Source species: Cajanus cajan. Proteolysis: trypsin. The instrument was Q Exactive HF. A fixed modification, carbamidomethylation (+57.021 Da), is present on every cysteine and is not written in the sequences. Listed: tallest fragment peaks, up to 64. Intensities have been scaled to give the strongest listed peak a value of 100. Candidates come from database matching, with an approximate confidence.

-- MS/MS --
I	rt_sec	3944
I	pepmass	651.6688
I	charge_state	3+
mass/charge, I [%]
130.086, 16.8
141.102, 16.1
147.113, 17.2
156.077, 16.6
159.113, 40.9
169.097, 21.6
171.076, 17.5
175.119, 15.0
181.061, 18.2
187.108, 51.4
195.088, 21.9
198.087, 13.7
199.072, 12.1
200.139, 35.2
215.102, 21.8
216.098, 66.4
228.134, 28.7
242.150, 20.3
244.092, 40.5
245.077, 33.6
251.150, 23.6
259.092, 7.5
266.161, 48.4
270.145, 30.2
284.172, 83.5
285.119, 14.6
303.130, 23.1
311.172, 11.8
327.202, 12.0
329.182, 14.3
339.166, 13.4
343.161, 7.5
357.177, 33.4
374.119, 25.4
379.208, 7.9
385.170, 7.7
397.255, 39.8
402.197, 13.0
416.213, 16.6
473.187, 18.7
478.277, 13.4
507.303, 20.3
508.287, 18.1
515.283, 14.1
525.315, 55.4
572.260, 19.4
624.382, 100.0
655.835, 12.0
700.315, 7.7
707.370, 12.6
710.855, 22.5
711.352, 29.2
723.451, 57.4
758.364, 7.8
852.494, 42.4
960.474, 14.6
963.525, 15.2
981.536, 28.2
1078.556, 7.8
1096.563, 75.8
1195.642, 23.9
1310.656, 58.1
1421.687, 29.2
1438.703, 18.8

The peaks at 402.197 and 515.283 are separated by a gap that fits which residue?
The spacing of 113.086 matches leucine or isoleucine (L/I), whose residue mass is 113.084.

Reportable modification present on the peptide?
No reportable modification.

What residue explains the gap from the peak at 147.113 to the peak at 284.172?
Peak-to-peak difference 137.059; matches histidine (H), residue mass 137.059.

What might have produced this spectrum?
VSTNIQDVDEEVVQIHK
How sure: 0.99

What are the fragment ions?
- y1-NH3, 130.09
- y1, 147.11
- a2, 159.11
- b2-H2O, 169.10
- b2, 187.11
- TN-H2O internal, 198.09
- NI-CO internal, 200.14
- DV internal, 215.10
- TN internal, 216.10
- NI internal, 228.13
- IQ internal, 242.15
- QD internal, 244.09
- DE internal, 245.08
- IH internal, 251.15
- EE internal, 259.09
- y2-H2O, 266.16
- b3-H2O, 270.15
- y2, 284.17
- STN-H2O internal, 285.12
- STN internal, 303.13
- TNI-H2O internal, 311.17
- VVQ internal, 327.20
- TNI internal, 329.18
- QDV internal, 343.16
- IQD internal, 357.18
- DEE internal, 374.12
- QIH internal, 379.21
- b4-NH3, 385.17
- y3, 397.26
- b4, 402.20
- STNI internal, 416.21
- VDEE internal, 473.19
- VQIH internal, 478.28
- y4-H2O, 507.30
- y4-NH3, 508.29
- b5, 515.28
- y4, 525.32
- y5, 624.38
- y11²⁺, 655.84
- y12-H2O²⁺, 710.86
- y12-NH3²⁺, 711.35
- y6, 723.45
- b7, 758.36
- y7, 852.49
- y8-H2O, 963.53
- y8, 981.54
- y9-H2O, 1078.56
- y9, 1096.56
- y10, 1195.64
- y11, 1310.66
- y12-NH3, 1421.69

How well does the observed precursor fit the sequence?
The error is -0.3 ppm relative to the theoretical m/z of 651.6690.